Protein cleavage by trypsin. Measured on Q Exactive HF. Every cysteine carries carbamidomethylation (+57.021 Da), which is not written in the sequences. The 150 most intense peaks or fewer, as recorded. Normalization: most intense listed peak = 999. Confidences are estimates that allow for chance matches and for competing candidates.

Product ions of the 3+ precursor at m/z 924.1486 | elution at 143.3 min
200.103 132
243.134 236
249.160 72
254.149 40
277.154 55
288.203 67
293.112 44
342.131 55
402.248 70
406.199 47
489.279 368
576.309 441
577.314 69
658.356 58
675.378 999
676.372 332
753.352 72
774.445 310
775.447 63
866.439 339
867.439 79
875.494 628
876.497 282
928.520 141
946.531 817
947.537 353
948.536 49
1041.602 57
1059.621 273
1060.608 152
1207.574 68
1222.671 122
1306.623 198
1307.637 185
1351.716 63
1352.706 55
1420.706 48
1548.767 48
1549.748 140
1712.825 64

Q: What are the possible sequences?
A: AQSESLHIPDEVLEYIATVVSSNIR (confidence 0.99)

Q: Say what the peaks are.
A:
  288.203 y2
  402.248 y3
  489.279 y4
  576.309 y5
  675.378 y6
  774.445 y7
  875.494 y8
  946.531 y9
  1059.621 y10
  1222.671 y11
  1351.716 y12
  676.372 y12^2
  200.103 b2
  753.352 b7
  866.439 b8
  1207.574 b11
  1306.623 b12
  1548.767 b14
  658.356 y6-NH3
  928.520 y9-H2O
  1041.602 y10-H2O
  243.134 int(LE)
  249.160 int(YI-CO)
  277.154 int(YI)
  293.112 int(EY)
  342.131 int(PDE)
  406.199 int(LEY)
  577.314 y5 13C
  775.447 y7 13C
  867.439 b8 13C
  876.497 y8 13C
  947.537 y9 13C
  948.536 y9 13C2
  1307.637 b12 13C